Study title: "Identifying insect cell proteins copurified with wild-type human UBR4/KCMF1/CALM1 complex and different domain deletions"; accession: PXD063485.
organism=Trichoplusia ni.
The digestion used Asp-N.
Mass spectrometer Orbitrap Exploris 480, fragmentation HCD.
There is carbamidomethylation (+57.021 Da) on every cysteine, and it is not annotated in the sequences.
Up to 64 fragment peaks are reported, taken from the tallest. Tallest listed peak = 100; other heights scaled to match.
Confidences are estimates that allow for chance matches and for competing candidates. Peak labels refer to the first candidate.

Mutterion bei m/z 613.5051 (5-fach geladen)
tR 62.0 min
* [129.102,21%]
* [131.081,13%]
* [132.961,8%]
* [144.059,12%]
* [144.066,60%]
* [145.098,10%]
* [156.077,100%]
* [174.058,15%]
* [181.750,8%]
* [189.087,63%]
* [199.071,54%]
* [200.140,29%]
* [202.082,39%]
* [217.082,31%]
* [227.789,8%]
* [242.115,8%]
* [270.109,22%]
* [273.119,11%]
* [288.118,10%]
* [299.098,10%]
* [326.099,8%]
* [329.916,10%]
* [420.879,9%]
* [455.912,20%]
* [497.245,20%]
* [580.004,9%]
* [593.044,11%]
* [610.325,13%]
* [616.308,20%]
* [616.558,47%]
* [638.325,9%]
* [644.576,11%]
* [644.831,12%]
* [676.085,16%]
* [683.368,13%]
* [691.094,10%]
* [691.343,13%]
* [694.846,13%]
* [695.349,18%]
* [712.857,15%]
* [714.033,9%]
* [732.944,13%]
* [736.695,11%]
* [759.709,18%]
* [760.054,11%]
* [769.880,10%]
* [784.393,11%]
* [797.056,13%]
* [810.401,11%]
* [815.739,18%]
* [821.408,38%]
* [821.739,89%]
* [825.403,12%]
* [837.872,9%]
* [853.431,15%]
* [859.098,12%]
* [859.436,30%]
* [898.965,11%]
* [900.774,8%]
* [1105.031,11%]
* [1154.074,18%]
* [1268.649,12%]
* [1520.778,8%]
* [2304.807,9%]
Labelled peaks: 156.077 [y1], 497.245 [y5], 610.325 [y6], 683.368 [y13++], 455.912 [y13+++], 784.393 [y15++], 898.965 [y17++], 759.709 [y21+++], 821.408 [y23+++], 859.098 [y24+++], 217.082 [b2], 288.118 [b3], 199.071 [b2-H2O], 270.109 [b3-H2O], 189.087 [a2], 273.119 [int. ASN], 821.739 [y23+++ isotope], 859.436 [y24+++ isotope]
First choice: DTASNIGQDLHDKTSDAKNKANELGNAVH - 90%
PTMs: none
Molecular formula: C125H203N41O49
Theoretical neutral mass: 3062.4653 Da
Mass error: +7.8 ppm
Intensity explained: 46%
Bond coverage: 11 of 28
Organism: Trichoplusia ni
Measured neutral mass: 3062.489 Da